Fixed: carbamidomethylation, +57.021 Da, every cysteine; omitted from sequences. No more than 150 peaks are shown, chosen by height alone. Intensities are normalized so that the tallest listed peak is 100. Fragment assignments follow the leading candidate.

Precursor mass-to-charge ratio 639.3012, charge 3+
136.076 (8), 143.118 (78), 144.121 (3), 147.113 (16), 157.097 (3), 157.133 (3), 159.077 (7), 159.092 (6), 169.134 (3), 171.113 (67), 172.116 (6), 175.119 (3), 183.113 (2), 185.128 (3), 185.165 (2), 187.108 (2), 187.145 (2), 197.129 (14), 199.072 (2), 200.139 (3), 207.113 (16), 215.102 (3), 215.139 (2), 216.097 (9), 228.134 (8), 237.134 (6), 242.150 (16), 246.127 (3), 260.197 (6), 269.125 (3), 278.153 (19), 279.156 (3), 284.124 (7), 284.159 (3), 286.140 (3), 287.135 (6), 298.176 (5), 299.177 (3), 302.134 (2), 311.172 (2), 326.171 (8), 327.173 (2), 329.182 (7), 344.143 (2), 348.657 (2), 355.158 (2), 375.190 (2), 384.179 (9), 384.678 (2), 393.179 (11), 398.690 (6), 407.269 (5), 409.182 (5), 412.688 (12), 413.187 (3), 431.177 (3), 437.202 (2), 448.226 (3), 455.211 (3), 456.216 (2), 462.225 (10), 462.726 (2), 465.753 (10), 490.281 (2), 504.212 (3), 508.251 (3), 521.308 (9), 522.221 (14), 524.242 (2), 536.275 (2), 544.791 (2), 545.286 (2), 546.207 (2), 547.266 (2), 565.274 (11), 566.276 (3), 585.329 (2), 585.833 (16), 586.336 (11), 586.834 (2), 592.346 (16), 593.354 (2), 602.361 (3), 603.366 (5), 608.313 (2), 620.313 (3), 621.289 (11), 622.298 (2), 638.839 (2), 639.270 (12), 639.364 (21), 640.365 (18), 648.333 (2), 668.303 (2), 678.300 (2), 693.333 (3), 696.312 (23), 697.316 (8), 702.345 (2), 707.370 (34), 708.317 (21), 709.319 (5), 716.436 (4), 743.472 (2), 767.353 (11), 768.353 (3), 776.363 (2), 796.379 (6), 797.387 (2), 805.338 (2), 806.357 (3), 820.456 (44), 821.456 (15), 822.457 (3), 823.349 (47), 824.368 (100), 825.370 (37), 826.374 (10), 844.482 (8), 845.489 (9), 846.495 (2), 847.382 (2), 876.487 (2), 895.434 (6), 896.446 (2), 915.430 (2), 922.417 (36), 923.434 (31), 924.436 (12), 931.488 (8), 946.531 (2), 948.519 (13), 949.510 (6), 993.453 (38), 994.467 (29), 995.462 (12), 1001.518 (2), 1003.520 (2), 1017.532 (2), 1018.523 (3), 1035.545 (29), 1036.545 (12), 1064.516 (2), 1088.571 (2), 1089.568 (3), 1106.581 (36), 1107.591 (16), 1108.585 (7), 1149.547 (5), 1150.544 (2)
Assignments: 147.113 -> y1 +K | 278.153 -> y2 +M | 393.179 -> y3 +D | 522.221 -> y4 +E | 621.289 -> y5 +V | 708.317 -> y6 +S | 823.349 -> y7 +D | 922.417 -> y8 +V | 993.453 -> y9 +A | 1149.547 -> y11 +GV | 237.134 -> b2 +VH | 409.182 -> b4 +GD | 508.251 -> b5 +V | 565.274 -> b6 +G | 696.312 -> b7 +M | 348.657 -> b7++ | 767.353 -> b8 +A | 384.179 -> b8++ | 824.368 -> b9 +G | 412.688 -> b9++ | 923.434 -> b10 +V | 462.225 -> b10++ | 504.212 -> y4-H2O | 805.338 -> y7-H2O | 678.300 -> b7-H2O | 806.357 -> b9-H2O | 796.379 -> a9 | 143.118 -> int VA-CO | 157.097 -> int VG | 171.113 -> int VA | 187.108 -> int SV | 215.102 -> int DV | 228.134 -> int AGV | 284.124 -> int VDS-H2O | 286.140 -> int AVD | 302.134 -> int VDS | 344.143 -> int VED | 431.177 -> int DSVE | 144.121 -> int VA-CO M+1 | 172.116 -> int VA M+1 | 279.156 -> y2 M+1 | 384.678 -> b8++ M+1 | 413.187 -> b9++ M+1 | 462.726 -> b10++ M+1 | 566.276 -> b6 M+1 | 697.316 -> b7 M+1 | 709.319 -> y6 M+1 | 768.353 -> b8 M+1 | 797.387 -> a9 M+1 | 825.370 -> b9 M+1 | 826.374 -> b9 M+2 | 924.436 -> b10 M+1 | 1150.544 -> y11 M+1
Best hit: VHGDVGMAGVAVDSVEDMK (high)
Formula: C79H130N22O29S2 | Precursor mass error: +0.1 ppm | Share of listed intensity explained: 53% | Cleavages seen: 16 of 18 | Protein match: methylmalonyl-CoA mutase (NEMVEDRAFT_v1g238314, A7RHJ6) | Taxon: Nematostella vectensis | Neutral mass: 1914.882 Da

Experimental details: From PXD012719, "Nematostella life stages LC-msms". The sample was prepared from Nematostella vectensis. Digestion of the proteins employed trypsin. The mass spectrometer used was Q Exactive, with HCD as the fragmentation method.